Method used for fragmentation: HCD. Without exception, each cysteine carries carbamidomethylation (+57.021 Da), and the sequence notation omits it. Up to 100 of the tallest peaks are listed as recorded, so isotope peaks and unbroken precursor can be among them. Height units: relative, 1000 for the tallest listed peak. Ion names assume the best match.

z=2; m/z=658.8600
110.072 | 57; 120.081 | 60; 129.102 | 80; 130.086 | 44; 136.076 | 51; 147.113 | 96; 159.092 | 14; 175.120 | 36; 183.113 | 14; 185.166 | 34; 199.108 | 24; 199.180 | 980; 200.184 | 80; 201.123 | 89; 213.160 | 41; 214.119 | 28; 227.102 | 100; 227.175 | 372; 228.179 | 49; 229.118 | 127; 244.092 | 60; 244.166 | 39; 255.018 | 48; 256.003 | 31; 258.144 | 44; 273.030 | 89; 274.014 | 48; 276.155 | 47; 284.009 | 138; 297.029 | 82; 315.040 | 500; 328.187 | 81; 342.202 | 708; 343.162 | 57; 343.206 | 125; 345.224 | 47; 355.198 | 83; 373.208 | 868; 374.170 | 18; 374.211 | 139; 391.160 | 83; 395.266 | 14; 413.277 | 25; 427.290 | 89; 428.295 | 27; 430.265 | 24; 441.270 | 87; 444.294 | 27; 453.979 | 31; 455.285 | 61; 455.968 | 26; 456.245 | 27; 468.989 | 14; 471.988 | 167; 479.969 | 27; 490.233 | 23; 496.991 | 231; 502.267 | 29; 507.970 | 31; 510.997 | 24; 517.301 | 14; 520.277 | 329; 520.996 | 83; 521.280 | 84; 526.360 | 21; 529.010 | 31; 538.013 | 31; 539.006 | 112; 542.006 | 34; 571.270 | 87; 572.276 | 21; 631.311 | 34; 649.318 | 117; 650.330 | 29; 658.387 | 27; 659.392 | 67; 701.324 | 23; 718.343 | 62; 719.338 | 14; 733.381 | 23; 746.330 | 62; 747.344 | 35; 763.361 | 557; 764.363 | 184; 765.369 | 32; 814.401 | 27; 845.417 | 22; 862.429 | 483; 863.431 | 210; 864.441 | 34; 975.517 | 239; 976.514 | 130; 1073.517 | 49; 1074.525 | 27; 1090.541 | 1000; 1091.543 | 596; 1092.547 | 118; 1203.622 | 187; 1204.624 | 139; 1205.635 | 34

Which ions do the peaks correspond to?
147.113 is y1, 276.155 is y2, 373.208 is y3, 520.277 is y4, 649.318 is y5, 763.361 is y6, 862.429 is y7, 975.517 is y8, 1090.541 is y9, 1203.622 is y10, 227.175 is b2, 342.202 is b3, 455.285 is b4, 129.102 is y1-H2O, 130.086 is y1-NH3, 258.144 is y2-H2O, 355.198 is y3-H2O, 502.267 is y4-H2O, 631.311 is y5-H2O, 746.330 is y6-NH3, 1073.517 is y9-NH3, 199.180 is a2, 427.290 is a4, 185.166 is int LV-CO, 199.108 is int PE-CO, 201.123 is int LD-CO, 213.160 is int LV, 214.119 is int VN, 227.102 is int PE, 229.118 is int LD, 244.092 is int NE, 328.187 is int DLV, 343.162 is int VNE, 374.170 is int EFP, 391.160 is int NEF, 441.270 is int LDLV, 456.245 is int LVNE, 490.233 is int VNEF, 120.081 is immonium F, 200.184 is a2 isotope, 228.179 is b2 isotope, 343.206 is b3 isotope, 374.211 is y3 isotope, 428.295 is a4 isotope, 521.280 is y4 isotope, 764.363 is y6 isotope, 765.369 is y6 2nd isotope, 863.431 is y7 isotope, 864.441 is y7 2nd isotope, 976.514 is y8 isotope, 1074.525 is y9-NH3 isotope, 1091.543 is y9 isotope, 1092.547 is y9 2nd isotope, 1204.624 is y10 isotope, 1205.635 is y10 2nd isotope

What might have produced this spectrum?
ILDLVNEFPEK
Est. probability: 0.99
Other possibilities: n/a

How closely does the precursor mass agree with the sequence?
Using the theoretical m/z of 658.8585, one obtains an error of +2.3 ppm.